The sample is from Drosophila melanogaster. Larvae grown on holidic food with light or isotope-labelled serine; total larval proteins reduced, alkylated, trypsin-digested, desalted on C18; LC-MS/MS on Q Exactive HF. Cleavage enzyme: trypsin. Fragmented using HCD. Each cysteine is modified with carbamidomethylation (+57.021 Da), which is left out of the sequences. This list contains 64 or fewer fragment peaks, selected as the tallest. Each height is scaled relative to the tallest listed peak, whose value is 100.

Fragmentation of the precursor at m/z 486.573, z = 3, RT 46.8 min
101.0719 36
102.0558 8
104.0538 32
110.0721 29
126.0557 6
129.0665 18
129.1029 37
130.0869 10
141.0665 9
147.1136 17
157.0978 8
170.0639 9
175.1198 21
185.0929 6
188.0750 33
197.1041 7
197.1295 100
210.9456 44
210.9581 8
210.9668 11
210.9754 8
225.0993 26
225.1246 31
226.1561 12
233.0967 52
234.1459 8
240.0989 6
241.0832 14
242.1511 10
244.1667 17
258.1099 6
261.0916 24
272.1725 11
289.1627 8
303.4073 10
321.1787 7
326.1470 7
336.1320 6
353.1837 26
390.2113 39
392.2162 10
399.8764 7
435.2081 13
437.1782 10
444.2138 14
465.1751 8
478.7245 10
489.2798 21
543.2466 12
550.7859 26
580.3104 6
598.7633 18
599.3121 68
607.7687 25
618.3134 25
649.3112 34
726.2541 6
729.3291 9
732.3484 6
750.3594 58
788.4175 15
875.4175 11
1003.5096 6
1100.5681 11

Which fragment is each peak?
147.1136: y1, 234.1459: y2, 321.1787: y3, 392.2162: y4, 618.3134: y6, 875.4175: y8, 1003.5096: y9, 1100.5681: y10, 550.7859: y10 2+, 599.3121: y11 2+, 399.8764: y11 3+, 261.0916: b2, 129.1029: y1-H2O, 130.0869: y1-NH3, 233.0967: a2, 580.3104: int. PPKEQ, 101.0719: Q immonium, 102.0558: E immonium, 104.0538: M immonium

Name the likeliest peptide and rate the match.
{"MEPPKEQPEASSK": 0.99}